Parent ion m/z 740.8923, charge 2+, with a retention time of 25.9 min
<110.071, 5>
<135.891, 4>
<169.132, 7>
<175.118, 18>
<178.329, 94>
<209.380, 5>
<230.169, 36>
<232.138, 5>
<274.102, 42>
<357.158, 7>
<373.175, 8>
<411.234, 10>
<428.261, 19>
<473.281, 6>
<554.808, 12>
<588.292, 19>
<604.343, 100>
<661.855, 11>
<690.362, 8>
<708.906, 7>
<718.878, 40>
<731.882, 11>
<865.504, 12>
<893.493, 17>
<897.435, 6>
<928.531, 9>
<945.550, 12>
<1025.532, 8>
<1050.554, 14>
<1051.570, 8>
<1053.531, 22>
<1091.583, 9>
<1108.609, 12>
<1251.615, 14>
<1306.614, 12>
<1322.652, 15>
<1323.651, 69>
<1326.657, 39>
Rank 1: TGDVYK[+229.1629]C[+57.0215]PVGR
P(correct): 0.99
Formula: C61[13C]4H106N17[15N]O19S; Theoretical neutral mass: 1479.7707 Da; Mass error: -0.4 ppm; Explained intensity: 53%; Backbone bonds with an ion: 9 of 10; Source protein: Integrin alpha-1 (ITGA1, P56199); Protein positions: 76-86; Order not shown by the fragments: P8-V9
Interpreted peaks: [(175.118, "y1"), (230.169, "tag ion"), (232.138, "y2"), (274.102, "b3"), (357.158, "internal C[+57.0215]PV"), (373.175, "b4"), (411.234, "y4-NH3"), (428.261, "y4"), (473.281, "y6++"), (554.808, "y7++"), (588.292, "y5"), (604.343, "y8++"), (661.855, "y9++"), (690.362, "y10++"), (731.882, "precursor-H2O++"), (893.493, "b6"), (928.531, "y6-NH3"), (945.550, "y6"), (1025.532, "a7"), (1053.531, "b7"), (1091.583, "y7-NH3"), (1108.609, "y7")]

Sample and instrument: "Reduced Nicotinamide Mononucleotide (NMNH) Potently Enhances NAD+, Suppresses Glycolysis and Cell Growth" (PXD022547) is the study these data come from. Sampled organism(s): Homo sapiens. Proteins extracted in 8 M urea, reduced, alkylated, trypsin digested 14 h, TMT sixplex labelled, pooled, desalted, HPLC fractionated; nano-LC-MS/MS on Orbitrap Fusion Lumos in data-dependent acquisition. Sample conditions: material: cultured cells. The digest was prepared with trypsin. Note that the data were acquired on Orbitrap Fusion Lumos with HCD fragmentation.